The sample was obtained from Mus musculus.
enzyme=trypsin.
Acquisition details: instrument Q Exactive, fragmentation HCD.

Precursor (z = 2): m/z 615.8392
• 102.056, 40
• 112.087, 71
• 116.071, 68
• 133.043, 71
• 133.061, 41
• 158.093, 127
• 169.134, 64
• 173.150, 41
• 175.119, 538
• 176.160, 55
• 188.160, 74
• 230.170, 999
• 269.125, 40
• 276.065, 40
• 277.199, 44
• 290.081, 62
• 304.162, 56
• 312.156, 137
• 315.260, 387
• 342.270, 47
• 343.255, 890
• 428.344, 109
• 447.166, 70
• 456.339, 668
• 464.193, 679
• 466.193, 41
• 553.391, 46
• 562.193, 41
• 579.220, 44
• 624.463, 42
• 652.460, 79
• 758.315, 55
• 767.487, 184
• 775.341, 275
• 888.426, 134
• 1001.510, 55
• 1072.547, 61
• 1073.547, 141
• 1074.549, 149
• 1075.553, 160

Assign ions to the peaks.
intact tag at 230.170, b1 at 343.255, y3 at 464.193, b2 at 456.339, y1 at 175.119, a1 at 315.260, y6 at 775.341, b5 at 767.487, PVD internal at 312.156, y7 at 888.426, y1-NH3 at 158.093, a2 at 428.344, b4 at 652.460, Imm-R-NH3 at 112.087, Imm-C(cam) at 133.043, y3-NH3 at 447.166, C[Carbamidomethyl]E internal at 290.081, y2 at 304.162, y6-NH3 at 758.315, b3 at 553.391, y4 at 579.220, a4 at 624.463, y4-NH3 at 562.193, Imm-E at 102.056, DC[Carbamidomethyl] internal at 276.065

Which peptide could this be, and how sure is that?
[TMT6plex]-LLPVDC[Carbamidomethyl]ER
Confidence in the match: 99%

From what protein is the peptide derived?
LEM domain-containing protein 2 (Lemd2, Q6DVA0), residues 256 to 263.